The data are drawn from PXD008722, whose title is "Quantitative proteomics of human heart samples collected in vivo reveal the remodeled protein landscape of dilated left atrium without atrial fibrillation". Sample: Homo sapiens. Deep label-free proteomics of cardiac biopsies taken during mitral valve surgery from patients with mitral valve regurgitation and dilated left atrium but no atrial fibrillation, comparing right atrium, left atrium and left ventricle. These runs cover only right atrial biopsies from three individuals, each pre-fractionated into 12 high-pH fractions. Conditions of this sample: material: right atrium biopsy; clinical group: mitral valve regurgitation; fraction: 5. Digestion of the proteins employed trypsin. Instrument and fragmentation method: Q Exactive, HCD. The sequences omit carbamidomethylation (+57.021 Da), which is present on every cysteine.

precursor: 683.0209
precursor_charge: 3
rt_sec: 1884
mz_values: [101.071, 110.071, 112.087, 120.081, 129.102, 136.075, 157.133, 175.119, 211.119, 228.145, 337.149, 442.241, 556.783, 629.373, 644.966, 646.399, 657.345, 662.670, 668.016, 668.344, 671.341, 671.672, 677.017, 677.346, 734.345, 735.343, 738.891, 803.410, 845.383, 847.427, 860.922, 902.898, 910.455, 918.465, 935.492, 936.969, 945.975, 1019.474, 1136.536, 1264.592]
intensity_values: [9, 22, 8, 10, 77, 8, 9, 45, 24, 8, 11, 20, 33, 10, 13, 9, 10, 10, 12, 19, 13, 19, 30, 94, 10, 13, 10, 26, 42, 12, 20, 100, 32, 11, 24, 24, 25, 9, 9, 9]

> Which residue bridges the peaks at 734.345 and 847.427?
Observed 113.082, residue mass 113.084, matched to leucine or isoleucine (L/I).

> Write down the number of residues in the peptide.
A total of 16 residues.

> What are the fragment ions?
y1 +R: 175.12
y5: 646.40
y11(2+): 738.89
y12(2+) +E: 803.41
y13(2+) +D: 860.92
y14(2+) +V: 910.46
b2 +AR: 228.15
b4 +VD: 442.24
b6 +EY: 734.35
b7 +L: 847.43
b8 +A: 918.47
b9 +W(diox): 1136.54
b10 +Q: 1264.59
b15(2+): 936.97
y5-17: 629.37
y8-17(2+): 556.78
b2-17: 211.12
p-18(3+): 677.02
p-17(3+): 677.35
imm(Q): 101.07
imm(H): 110.07
imm(R-17): 112.09
imm(Y): 136.08

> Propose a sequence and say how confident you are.
1. ARVDEYLAW(diox)QHTTLRR 0.90

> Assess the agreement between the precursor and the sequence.
m/z (calc) = 683.0204; error = +0.7 ppm.

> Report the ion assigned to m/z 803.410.
m/z: 803.410 | Ion: y12(2+) | Description: the last 12 residues (EYLAWQHTTLRR), charge 2+

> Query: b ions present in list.
b2, b4, b6, b7, b8, b9, b10 and b15.

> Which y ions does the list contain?
y1, y5, y11, y12, y13 and y14.